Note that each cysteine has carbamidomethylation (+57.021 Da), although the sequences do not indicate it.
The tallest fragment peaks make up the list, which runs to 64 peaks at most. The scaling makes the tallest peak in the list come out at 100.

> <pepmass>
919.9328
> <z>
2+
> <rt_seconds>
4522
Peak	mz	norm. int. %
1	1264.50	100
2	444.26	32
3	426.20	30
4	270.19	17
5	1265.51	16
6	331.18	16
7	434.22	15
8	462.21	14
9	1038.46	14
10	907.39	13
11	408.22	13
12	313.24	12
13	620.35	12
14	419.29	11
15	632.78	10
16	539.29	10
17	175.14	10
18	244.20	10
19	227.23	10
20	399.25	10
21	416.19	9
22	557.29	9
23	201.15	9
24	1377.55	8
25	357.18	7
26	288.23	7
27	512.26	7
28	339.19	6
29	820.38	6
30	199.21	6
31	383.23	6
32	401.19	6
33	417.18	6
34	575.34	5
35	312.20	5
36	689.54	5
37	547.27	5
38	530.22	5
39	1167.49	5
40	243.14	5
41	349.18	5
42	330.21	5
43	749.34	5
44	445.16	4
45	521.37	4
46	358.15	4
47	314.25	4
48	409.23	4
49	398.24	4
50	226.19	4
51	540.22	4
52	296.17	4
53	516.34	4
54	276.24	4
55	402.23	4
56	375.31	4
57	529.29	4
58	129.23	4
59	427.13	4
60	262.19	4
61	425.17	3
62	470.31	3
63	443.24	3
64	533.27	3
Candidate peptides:
1. SSSSLLPEMSAESNPFR (confidence 0.99)
Cleavages seen: 12 of 16
Annotated peaks: y1 or b2 (175.14), b3-H2O (244.20), b3 (262.19), b4-H2O (331.18), b4 (349.18), y3-H2O (401.19), y3 (419.29), a5 (434.22), b5-H2O (444.26), b5-H2O 13C (445.16), b5 (462.21), y4-NH3 (516.34), y4 (533.27), a6 (547.27), b6-H2O (557.29), b6 (575.34), y5 (620.35), y11 2+ (632.78), y12 2+ (689.54), y6 (749.34), y7 (820.38), y8 (907.39), y9 (1038.46), y10 (1167.49), y11 (1264.50), y11 13C (1265.51), y12 (1377.55)

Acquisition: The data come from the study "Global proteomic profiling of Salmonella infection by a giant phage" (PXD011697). Sample: Salmonella phage SPN3US. Experimental condition: material: cells; medium: M9CA medium with glucose. Protease for the digest: trypsin. Spectra were acquired on Orbitrap Fusion Lumos. Expect fragment mass errors of up to 0.5 m/z.